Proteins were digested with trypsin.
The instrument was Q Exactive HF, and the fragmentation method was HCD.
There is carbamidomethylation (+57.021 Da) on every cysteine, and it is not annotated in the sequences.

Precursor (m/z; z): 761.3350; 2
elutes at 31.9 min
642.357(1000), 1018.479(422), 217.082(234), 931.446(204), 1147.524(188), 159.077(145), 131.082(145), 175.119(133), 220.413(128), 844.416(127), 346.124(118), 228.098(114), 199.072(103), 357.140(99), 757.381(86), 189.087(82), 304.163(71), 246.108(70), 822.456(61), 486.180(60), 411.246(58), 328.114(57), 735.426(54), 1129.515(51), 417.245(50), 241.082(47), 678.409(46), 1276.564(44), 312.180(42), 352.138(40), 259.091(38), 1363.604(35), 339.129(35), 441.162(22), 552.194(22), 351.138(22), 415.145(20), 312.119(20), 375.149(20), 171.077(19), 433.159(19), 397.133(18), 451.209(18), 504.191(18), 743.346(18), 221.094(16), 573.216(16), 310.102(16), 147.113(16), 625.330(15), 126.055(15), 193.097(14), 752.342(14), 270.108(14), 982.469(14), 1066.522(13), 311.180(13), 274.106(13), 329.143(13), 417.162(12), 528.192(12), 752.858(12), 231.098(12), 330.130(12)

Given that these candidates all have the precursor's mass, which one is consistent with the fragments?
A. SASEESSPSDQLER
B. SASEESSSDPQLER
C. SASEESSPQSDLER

Option B: SASEESSSDPQLER.

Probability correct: 99%
Fragment ions: y_1+ 175.119, y_2+ 304.163, y_3+ 417.245, y_5+ 642.357, y_6+ 757.381, y_7+ 844.416, y_8+ 931.446, y_9+ 1018.479, y_10+ 1147.524, y_11+ 1276.564, y_12+ 1363.604, b_2+ 159.077, b_3+ 246.108, b_4+ 375.149, b_5+ 504.191, y_5-NH3+ 625.330, y_10-H2O+ 1129.515, b_3-H2O+ 228.098, b_4-H2O+ 357.140, b_5-H2O+ 486.180, b_6-H2O+ 573.216, a_2+ 131.082, prec-H2O++ 752.342, int. SE-CO 189.087, int. SE-H2O 199.072, int. SE 217.082, int. EE-CO 231.098, int. EE-H2O 241.082, int. EE 259.091, int. SEE-H2O 328.114, int. SEE 346.124, int. ASEE 417.162, int. SEES 433.159